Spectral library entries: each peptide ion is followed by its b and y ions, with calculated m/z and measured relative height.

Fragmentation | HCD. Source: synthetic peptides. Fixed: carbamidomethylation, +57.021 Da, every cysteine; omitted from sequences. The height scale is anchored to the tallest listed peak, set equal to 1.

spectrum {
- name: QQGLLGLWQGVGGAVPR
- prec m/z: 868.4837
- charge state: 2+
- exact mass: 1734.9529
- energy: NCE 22
Product m/z,rel. int.,Annotation
1479.843,0.16,y15
1464.796,0.18,b15
1422.822,0.02,y14
1365.727,0.05,b14
1309.738,0.24,y13
1237.669,0.03,b12
1196.653,0.66,y12
1180.647,0.10,b11
1139.632,0.12,y11
1081.579,0.02,b10
1026.548,0.63,y10
1024.557,0.10,b9
896.499,0.11,b8
840.469,0.43,y9
804.454,0.04,y16(2+)
740.425,0.07,y15(2+)
712.410,0.50,y8
711.914,0.02,y14(2+)
710.420,0.20,b7
655.389,0.16,y7
598.830,0.01,y12(2+)
597.336,0.06,b6
556.320,0.52,y6
540.314,0.27,b5
499.299,0.13,y5
442.277,0.05,y4
427.230,0.20,b4
371.240,0.22,y3
314.146,0.05,b3
272.172,1.00,y2
257.124,0.19,b2
175.119,0.04,y1
}

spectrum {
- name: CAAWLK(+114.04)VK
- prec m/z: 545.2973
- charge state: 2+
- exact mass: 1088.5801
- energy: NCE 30
Product m/z,rel. int.,Annotation
929.557,0.15,y7
858.520,1.00,y6
844.413,0.03,b6
787.482,0.69,y5
602.276,0.05,b5
601.403,0.66,y4
489.191,0.08,b4
488.319,0.55,y3
394.245,0.02,y5(2+)
303.112,0.93,b3
246.181,0.14,y2
232.075,0.77,b2
147.113,0.23,y1
}

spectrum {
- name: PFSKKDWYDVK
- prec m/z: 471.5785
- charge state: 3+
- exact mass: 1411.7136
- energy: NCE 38
Product m/z,rel. int.,Annotation
1081.568,0.02,y8
953.473,0.13,y7
889.457,0.01,b7
825.378,0.11,y6
710.351,0.11,y5
703.377,0.03,b6
658.338,0.05,y10(2+)
584.803,0.04,y9(2+)
584.277,0.02,b9(2+)
541.287,0.04,y8(2+)
524.271,0.14,y4
460.255,0.04,b4
445.232,0.02,b7(2+)
361.208,0.13,y3
352.192,0.02,b6(2+)
332.160,0.08,b3
246.181,0.95,y2
245.128,0.14,b2
147.113,1.00,y1
}

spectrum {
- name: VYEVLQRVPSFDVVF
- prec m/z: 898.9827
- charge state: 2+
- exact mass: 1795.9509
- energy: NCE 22
Product m/z,rel. int.,Annotation
1532.811,0.18,b13
1433.742,0.10,b12
1318.715,0.05,b11
1306.715,0.04,y11
1193.631,0.05,y10
1171.647,0.02,b10
1065.573,0.03,y9
987.562,0.54,b8
909.472,0.11,y8
888.494,0.25,b7
816.443,0.29,b14(2+)
810.403,0.29,y7
766.909,1.00,b13(2+)
732.393,0.03,b6
717.375,0.73,b12(2+)
659.861,0.02,b11(2+)
604.334,0.03,b5
494.285,0.02,b8(2+)
491.250,0.04,b4
479.250,0.01,y4
392.182,0.07,b3
364.223,0.03,y3
265.155,0.30,y2
263.139,0.04,b2
166.086,0.02,y1
}

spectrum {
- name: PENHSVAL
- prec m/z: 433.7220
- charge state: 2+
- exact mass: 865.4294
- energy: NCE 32
Product m/z,rel. int.,Annotation
769.384,0.02,y7
735.342,0.11,b7
664.305,0.16,b6
640.341,0.04,y6
565.237,0.59,b5
526.298,0.02,y5
478.204,0.27,b4
368.175,0.07,b7(2+)
341.146,0.14,b3
332.656,0.20,b6(2+)
283.122,1.00,b5(2+)
239.606,0.25,b4(2+)
227.103,0.08,b2
203.139,0.34,y2
132.102,0.52,y1
}

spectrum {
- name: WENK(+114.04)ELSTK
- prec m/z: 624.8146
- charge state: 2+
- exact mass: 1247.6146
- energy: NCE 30
Product m/z,rel. int.,Annotation
1102.516,0.03,b8
1062.543,0.51,y8
1001.469,0.05,b7
933.500,1.00,y7
914.437,0.08,b6
819.457,0.25,y6
672.310,0.05,b4
577.319,0.34,y5
531.775,0.01,y8(2+)
467.254,0.09,y7(2+)
448.277,0.26,y4
430.172,0.05,b3
410.232,0.03,y6(2+)
335.193,0.48,y3
316.129,0.35,b2
248.160,0.23,y2
147.113,0.21,y1
}

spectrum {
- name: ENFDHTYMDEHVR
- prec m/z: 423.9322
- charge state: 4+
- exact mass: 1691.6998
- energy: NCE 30
Product m/z,rel. int.,Annotation
1050.467,0.08,y8
949.420,0.23,y7
786.356,0.36,y6
655.316,1.00,y5
540.289,0.57,y4
525.737,0.12,y8(2+)
483.879,0.11,y11(3+)
475.213,0.07,y7(2+)
434.856,0.32,y10(3+)
411.246,0.77,y3
396.514,0.28,y9(3+)
393.682,0.37,y6(2+)
328.162,0.23,y5(2+)
274.187,0.81,y2
270.648,0.38,y4(2+)
219.110,0.24,y5(3+)
206.127,0.57,y3(2+)
175.119,0.77,y1
}

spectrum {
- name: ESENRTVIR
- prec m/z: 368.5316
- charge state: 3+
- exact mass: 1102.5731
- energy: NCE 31
Product m/z,rel. int.,Annotation
488.319,0.15,y4
487.773,0.51,y8(2+)
444.257,0.49,y7(2+)
387.271,0.28,y3
379.735,1.00,y6(2+)
322.714,0.26,y5(2+)
288.203,0.73,y2
217.082,0.06,b2
175.119,0.74,y1
}

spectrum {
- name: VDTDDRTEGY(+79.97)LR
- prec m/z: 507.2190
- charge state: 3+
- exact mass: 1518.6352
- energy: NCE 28
Product m/z,rel. int.,Annotation
818.344,0.02,y6
710.791,1.00,y11(2+)
653.277,0.83,y10(2+)
602.753,0.13,y9(2+)
588.254,0.05,y4
545.240,0.29,y8(2+)
487.726,0.09,y7(2+)
215.103,0.12,b2
175.119,0.03,y1
}